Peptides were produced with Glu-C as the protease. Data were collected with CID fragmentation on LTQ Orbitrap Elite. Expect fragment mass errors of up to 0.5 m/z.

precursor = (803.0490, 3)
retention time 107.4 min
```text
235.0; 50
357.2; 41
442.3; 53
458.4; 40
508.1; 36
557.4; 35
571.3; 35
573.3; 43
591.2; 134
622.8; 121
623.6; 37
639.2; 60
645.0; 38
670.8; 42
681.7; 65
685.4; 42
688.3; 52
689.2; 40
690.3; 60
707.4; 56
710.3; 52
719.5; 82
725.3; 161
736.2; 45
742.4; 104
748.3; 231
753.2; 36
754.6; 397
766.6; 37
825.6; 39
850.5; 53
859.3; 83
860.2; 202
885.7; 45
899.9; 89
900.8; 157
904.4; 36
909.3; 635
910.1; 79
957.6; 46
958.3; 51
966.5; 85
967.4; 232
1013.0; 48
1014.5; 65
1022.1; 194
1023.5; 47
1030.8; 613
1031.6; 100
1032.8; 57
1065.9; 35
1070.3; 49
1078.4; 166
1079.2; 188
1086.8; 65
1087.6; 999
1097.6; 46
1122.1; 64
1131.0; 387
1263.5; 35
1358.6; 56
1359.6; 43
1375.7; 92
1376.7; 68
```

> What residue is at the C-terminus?
Glutamate, E.

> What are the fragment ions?
591.2 is y5+; 690.3 is y6+; 904.4 is y8+; 1375.7 is b12+; 859.3 is b15++; 909.3 is b16++; 1030.8 is b18++; 1131.0 is b20++; 622.8 is b11-H2O++; 899.9 is b16-H2O++; 1078.4 is b19-H2O++; 966.5 is b17++ or y17++; 1376.7 is b12+ 13C

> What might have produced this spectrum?
  QFSNTYSDATFIKVDVDQLSE (prob. 99%)

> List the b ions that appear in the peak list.
b12, b15, b16, b18 and b20.

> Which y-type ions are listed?
y5, y6 and y8.

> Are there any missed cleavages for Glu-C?
None present.

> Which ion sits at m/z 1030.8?
At m/z 1030.8: b18++, corresponding to the first 18 residues (QFSNTYSDATFIKVDVDQ), charge 2+.